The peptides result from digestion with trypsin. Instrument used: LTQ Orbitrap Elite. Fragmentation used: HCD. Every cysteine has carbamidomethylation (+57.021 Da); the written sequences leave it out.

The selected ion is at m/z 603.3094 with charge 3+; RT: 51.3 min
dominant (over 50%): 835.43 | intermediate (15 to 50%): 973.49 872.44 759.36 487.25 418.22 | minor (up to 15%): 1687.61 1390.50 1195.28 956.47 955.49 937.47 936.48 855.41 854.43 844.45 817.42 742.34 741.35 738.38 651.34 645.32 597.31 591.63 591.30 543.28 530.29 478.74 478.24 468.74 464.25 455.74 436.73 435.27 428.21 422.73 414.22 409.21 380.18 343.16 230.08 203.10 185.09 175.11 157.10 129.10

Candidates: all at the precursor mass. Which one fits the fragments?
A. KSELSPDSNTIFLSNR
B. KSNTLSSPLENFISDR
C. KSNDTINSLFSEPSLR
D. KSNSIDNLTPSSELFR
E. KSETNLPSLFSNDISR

Option D, KSNSIDNLTPSSELFR.

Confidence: very high, 99%
Fragment assignments: 157.10 is internal PS-CO, 185.09 is internal PS, 230.08 is internal DN, 343.16 is internal IDN, 380.18 is b7²⁺, 409.21 is y7-H2O²⁺, 418.22 is y7²⁺, 428.21 is b8-NH3²⁺, 435.27 is y3, 436.73 is b8²⁺, 468.74 is y8²⁺, 478.24 is b9-H2O²⁺, 478.74 is b9-NH3²⁺, 487.25 is b9²⁺, 530.29 is b5, 597.31 is precursor-H2O³⁺, 645.32 is b6, 651.34 is y5, 738.38 is y6, 741.35 is b7-H2O, 759.36 is b7, 835.43 is y7, 844.45 is a8, 854.43 is b8-H2O, 855.41 is b8-NH3, 872.44 is b8, 936.48 is y8, 955.49 is b9-H2O, 956.47 is b9-NH3, 973.49 is b9